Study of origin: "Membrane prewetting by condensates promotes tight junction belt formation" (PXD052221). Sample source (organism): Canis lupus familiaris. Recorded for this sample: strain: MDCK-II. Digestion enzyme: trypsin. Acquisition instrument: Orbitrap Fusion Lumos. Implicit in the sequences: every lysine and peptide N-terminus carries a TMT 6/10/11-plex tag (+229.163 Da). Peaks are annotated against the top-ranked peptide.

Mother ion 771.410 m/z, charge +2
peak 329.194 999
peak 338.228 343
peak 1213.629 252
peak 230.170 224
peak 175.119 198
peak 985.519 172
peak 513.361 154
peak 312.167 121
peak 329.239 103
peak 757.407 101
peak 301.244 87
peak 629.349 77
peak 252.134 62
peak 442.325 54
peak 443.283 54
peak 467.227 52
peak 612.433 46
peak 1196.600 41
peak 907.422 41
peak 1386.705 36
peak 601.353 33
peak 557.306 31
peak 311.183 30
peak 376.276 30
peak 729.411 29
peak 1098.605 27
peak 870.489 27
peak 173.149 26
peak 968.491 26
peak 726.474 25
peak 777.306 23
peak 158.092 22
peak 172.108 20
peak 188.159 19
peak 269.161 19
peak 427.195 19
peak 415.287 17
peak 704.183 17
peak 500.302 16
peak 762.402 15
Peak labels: 175.119 is y1+, 329.194 is y3+, 557.306 is y5+, 329.239 is b1+, 443.283 is b2+, 500.302 is b3+, 629.349 is b4+, 757.407 is b5+, 870.489 is b6+, 985.519 is b7+, 1098.605 is b8+, 1213.629 is b9+, 158.092 is y1-NH3+, 311.183 is y3-H2O+, 312.167 is y3-NH3+, 427.195 is y4-NH3+, 968.491 is b7-NH3+, 1196.600 is b9-NH3+, 301.244 is a1+, 415.287 is a2+, 601.353 is a4+, 729.411 is a5+, 762.402 is p-H2O++, 230.170 is whole tag
Rank 1: VNGEQLDLDPGR
Estimated probability: 99%
Molecular formula: C62[13C]4H109N18[15N]O23 | Monoisotopic mass: 1540.8048 Da | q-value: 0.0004 | Precursor neutral mass: 1540.805 Da